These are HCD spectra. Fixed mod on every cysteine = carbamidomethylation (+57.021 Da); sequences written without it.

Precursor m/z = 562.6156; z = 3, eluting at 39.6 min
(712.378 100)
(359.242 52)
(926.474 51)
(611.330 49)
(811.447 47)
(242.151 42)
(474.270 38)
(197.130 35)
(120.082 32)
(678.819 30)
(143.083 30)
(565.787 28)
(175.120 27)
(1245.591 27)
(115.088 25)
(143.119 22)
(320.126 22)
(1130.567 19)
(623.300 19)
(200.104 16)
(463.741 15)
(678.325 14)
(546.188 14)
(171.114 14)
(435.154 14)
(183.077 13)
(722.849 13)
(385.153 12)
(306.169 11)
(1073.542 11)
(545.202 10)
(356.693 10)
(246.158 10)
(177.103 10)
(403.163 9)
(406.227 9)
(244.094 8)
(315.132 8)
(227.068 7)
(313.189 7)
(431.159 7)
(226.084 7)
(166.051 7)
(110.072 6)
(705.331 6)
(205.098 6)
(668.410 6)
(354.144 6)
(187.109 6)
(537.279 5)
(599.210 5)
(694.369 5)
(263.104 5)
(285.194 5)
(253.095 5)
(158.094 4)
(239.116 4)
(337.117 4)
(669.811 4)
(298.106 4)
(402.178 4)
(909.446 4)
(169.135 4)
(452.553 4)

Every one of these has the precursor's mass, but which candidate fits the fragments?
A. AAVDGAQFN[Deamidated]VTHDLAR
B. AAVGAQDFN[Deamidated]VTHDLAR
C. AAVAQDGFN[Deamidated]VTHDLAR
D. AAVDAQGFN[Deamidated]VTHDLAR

Final answer: C, AAVAQDGFN[Deamidated]VTHDLAR. The number of matched b and y ions is 17 for A, 17 for B, 22 for C and 19 for D.

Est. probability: 0.99
Peak labels: y1 175.120, y2 246.158, y3 359.242, y4 474.270, y5 611.330, y5^2+ 306.169, y6 712.378, y6^2+ 356.693, y7 811.447, y7^2+ 406.227, y8 926.474, y8^2+ 463.741, y9 1073.542, y9^2+ 537.279, y10 1130.567, y10^2+ 565.787, y11 1245.591, y11^2+ 623.300, y13^2+ 722.849, b2 143.083, b3 242.151, b4 313.189, y1-NH3 158.094, y6-H2O 694.369, y8-NH3 909.446, y12-H2O^2+ 678.325, y12-NH3^2+ 678.819, a2 115.088, a4 285.194, internal-AV-CO 143.119, internal-AV 171.114, internal-GF-CO 177.103, internal-AQ 200.104, internal-GF 205.098, internal-TH 239.116, internal-QD 244.094, internal-HD 253.095, internal-FN[Deamidated] 263.104, internal-AQD 315.132, internal-DGF 320.126, internal-THD 354.144, internal-DGFN[Deamidated] 435.154, imm H 110.072, imm F 120.082